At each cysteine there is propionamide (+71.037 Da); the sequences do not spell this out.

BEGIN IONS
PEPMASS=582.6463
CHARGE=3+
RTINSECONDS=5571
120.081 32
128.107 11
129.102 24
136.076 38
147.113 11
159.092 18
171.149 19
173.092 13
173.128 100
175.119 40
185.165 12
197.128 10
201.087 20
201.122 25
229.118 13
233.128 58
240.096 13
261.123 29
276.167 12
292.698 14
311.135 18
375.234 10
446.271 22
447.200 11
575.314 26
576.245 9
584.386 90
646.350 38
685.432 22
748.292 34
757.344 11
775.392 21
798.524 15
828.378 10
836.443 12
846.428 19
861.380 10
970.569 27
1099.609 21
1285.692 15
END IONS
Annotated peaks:
| m/z | ion |
|---|---|
| 175.119 | y1 |
| 584.386 | y5 |
| 292.698 | y5²⁺ |
| 685.432 | y6 |
| 798.524 | y7 |
| 970.569 | y9 |
| 1099.609 | y10 |
| 1285.692 | y11 |
| 201.122 | b2 |
| 173.128 | a2 |
| 197.128 | internal VP |
| 229.118 | internal DI |
| 233.128 | internal PY-CO |
| 261.123 | internal PY |
| 447.200 | internal PYW |
| 576.245 | internal PYWE |
| 748.292 | internal PYWEGD |
| 136.076 | immonium Y |
| 159.092 | immonium W |
Putative peptide: TVPYWEGDITPALKR, confident
Modifications: none; Formula: C81H124N20O23; Precursor mass error: +1.3 ppm; Share of listed intensity explained: 62%; Bonds covered: 8 of 14; Protein: phosphoglycerate mutase (2,3-diphosphoglycerate-dependent) (PANT1444_LOCUS13652, A0A7S0EV78); Protein positions: 199-213; Order taken from the database: T1-V2, P3-Y4, G7-D8, P11-K14

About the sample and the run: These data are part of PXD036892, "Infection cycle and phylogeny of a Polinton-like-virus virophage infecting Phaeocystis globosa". Recorded for this sample: method: Q Exactive HF. Digestion protease: trypsin. Spectra were acquired by HCD fragmentation.